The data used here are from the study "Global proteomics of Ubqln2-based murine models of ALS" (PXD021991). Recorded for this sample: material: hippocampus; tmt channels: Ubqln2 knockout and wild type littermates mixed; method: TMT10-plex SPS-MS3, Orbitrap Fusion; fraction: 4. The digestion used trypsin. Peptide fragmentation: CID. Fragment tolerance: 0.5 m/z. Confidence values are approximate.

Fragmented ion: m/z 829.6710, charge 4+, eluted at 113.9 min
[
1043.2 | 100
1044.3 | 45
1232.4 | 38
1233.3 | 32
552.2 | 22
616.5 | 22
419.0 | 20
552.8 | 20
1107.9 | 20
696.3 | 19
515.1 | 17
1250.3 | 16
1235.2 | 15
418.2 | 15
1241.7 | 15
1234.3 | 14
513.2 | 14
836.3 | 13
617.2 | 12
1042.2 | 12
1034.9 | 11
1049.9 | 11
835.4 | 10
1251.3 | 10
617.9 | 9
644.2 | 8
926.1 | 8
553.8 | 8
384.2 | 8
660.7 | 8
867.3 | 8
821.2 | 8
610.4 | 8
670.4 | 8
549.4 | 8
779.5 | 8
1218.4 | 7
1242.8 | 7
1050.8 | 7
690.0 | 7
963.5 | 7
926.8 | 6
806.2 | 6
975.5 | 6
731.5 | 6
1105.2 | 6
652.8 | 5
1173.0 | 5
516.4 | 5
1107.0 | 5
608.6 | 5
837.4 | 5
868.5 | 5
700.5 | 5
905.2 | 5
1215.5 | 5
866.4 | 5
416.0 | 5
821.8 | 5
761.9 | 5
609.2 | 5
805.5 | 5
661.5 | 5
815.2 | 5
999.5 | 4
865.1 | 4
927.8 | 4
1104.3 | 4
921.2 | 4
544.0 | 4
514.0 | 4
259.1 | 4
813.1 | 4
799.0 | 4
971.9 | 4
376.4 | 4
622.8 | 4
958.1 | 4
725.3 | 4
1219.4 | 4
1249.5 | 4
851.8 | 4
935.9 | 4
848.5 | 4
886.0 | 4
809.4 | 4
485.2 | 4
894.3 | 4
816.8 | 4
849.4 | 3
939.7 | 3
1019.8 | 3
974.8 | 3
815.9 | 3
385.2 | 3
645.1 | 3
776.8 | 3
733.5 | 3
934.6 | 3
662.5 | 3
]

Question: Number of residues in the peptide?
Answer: The peptide is 29 residues long.

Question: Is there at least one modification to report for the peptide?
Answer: Yes, the peptide has a TMT 6/10/11-plex tag on the N-terminus.

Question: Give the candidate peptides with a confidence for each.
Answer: (tmt)-SVVESDQEEPPGLEAAETPSAQPPQPLQR
Conf.: 0.99

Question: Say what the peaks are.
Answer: 513.2 is y4 | 835.4 is y7 | 418.2 is y7(2+) | 963.5 is y8 | 1218.4 is y11 | 1107.0 is y21(2+) | 515.1 is b3 | 644.2 is b4 | 1232.4 is b9 | 1049.9 is b18(2+) | 645.1 is b4 isotope | 1219.4 is y11 isotope | 1233.3 is b9 isotope

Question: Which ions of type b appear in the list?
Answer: b3, b4, b9 and b18.

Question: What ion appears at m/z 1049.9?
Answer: It is b18(2+) at m/z 1049.9: the first 18 residues (SVVESDQEEPPGLEAAET), charge 2+.

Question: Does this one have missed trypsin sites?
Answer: Missed cleavages: none.

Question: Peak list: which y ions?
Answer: y4, y7, y8, y11 and y21.